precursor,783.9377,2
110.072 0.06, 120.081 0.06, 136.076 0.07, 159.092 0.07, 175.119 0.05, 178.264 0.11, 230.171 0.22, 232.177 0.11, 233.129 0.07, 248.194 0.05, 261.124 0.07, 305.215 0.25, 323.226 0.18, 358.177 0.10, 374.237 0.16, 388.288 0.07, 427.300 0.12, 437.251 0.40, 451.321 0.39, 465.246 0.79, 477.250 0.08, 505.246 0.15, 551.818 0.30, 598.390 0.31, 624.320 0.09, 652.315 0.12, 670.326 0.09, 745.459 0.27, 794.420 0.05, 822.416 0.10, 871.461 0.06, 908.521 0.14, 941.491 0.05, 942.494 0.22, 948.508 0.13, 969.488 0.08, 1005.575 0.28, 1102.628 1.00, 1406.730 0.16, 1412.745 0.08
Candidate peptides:
  (+304.21)-C(+57.02)PPYFFK(+304.21) (0.99)
Modified residues: a TMTpro tag on the N-terminus, carbamidomethylation on C1 and a TMTpro tag on K7
Observed mass: 1565.861 Da
Assigned peaks:
- y1+ +K(+304.21), 451.321
- y2+ +F, 598.390
- y3+ +F, 745.459
- y4+ +Y, 908.521
- y5+ +P, 1005.575
- y6+ +P, 1102.628
- y6++, 551.818
- b1+ +(+304.21)-C(+57.02), 465.246
- b4+ +PPY, 822.416
- b5+ +F, 969.488
- a1+, 437.251
- a4+, 794.420
- a5+, 941.491
- PY-CO internal, 233.129
- PY internal, 261.124
- PPY internal, 358.177
- PPYF internal, 505.246
- PPYFF internal, 652.315
- F immonium, 120.081
- Y immonium, 136.076
- intact tag, 305.215

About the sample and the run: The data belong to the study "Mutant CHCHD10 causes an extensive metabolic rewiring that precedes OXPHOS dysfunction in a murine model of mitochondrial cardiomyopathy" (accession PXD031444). Taxonomy: Mus musculus. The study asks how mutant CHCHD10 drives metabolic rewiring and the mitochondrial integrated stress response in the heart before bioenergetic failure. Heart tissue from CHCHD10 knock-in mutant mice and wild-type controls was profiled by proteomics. Experimental condition: material: heart. Enzymatic digestion was performed using trypsin. How were the spectra acquired? On Orbitrap Fusion Lumos, using HCD.